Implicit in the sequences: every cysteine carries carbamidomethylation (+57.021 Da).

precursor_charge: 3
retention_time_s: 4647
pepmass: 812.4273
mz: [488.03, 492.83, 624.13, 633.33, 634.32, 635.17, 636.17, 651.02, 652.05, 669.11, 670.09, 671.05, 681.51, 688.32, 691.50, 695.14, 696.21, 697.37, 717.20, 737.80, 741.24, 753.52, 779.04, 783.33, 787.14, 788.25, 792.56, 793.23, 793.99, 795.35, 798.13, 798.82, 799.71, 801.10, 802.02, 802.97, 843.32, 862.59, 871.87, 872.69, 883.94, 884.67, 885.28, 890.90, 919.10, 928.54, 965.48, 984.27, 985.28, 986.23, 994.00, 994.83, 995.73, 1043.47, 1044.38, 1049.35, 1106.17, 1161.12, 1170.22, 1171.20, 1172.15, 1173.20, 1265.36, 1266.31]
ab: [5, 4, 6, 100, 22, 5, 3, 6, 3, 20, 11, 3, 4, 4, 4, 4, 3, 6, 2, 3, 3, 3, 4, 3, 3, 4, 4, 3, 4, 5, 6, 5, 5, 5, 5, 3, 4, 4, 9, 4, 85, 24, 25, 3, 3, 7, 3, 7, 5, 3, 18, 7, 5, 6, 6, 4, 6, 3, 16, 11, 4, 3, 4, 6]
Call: SYVVGYFPEQPPSPGSGLLSVVR
ID confidence: probable, 90%
Modifications: none
Neutral mass: 2434.260 Da
Order taken from the database: S1-V3, G5-Y6, F7-Q10, P11-S13, P14-R23
Fragment annotation:
488.03	b5-18
633.33	y13^2
669.11	b6
670.09	b6 13C
798.13	b7-18
883.94	y17^2
885.28	a8
984.27	y10
985.28	y10 13C
994.00	y19^2
1043.47	y20^2
1170.22	b10
1171.20	b10 13C
1265.36	y13

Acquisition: Protease: trypsin. Note that fragmentation was by CID. The fragment scans are low resolution (about ±0.5 m/z).